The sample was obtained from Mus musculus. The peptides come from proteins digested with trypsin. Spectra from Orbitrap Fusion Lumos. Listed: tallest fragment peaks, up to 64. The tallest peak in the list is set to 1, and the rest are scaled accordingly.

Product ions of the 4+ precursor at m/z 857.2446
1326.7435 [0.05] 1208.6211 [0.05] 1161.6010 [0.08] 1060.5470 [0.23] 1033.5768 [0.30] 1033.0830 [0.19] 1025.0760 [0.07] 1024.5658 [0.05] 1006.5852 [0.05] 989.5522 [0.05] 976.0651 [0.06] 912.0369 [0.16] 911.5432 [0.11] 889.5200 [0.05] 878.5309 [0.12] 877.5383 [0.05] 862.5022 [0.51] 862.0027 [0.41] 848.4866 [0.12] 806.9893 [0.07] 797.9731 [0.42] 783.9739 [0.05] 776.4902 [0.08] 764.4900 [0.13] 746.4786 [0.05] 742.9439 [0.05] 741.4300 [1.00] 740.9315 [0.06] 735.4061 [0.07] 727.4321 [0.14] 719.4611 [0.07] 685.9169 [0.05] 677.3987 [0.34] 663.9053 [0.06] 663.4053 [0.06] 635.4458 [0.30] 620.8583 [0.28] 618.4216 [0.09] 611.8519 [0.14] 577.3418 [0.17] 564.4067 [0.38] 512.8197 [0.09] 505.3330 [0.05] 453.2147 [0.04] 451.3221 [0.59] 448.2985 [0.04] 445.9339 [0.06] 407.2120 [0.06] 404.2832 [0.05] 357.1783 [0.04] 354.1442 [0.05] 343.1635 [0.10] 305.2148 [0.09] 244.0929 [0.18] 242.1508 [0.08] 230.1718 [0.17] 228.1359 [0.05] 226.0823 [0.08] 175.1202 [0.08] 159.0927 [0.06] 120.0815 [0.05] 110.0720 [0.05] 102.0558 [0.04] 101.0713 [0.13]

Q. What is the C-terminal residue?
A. K = lysine.

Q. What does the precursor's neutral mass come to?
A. Evaluating 4 × (m/z − 1.00728) gives 3424.949 Da.

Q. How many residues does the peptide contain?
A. Its length is 22 residues.

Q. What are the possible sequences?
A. (tmtpro)-ASK(tmtpro)EESLQIQVQDILEQNEALK(tmtpro)
ID confidence: almost certain, 99%

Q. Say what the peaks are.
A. 101.07 [immonium Q] | 102.06 [immonium E] | 228.14 [int QV] | 242.15 [int LQ] | 244.09 [int QD] | 305.21 [whole tag] | 343.16 [int VQD] | 357.18 [int QDI] | 448.30 [b3^2] | 451.32 [y1] | 512.82 [b4^2] | 564.41 [y2] | 577.34 [b5^2] | 611.85 [b6-18^2] | 618.42 [y3-17] | 620.86 [b6^2] | 635.45 [y3] | 677.40 [b7^2] | 741.43 [b8^2] | 746.48 [y4-18] | 764.49 [y4] | 797.97 [b9^2] | 862.00 [b10^2] | 862.50 [b10^2 13C] | 878.53 [y5] | 911.54 [b11^2] | 912.04 [b11^2 13C] | 1006.59 [y6] | 1024.57 [b13-17^2] | 1025.08 [b13-17^2 13C] | 1033.08 [b13^2] | 1033.58 [b13^2 13C]

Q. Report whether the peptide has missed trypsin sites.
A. The missed-cleavage count is 1, with no cut after K3.

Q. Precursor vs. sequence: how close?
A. Referenced to the computed m/z of 857.2382, the error is +7.5 ppm.

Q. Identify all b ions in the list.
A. b3, b4, b5, b6, b7, b8, b9, b10, b11 and b13.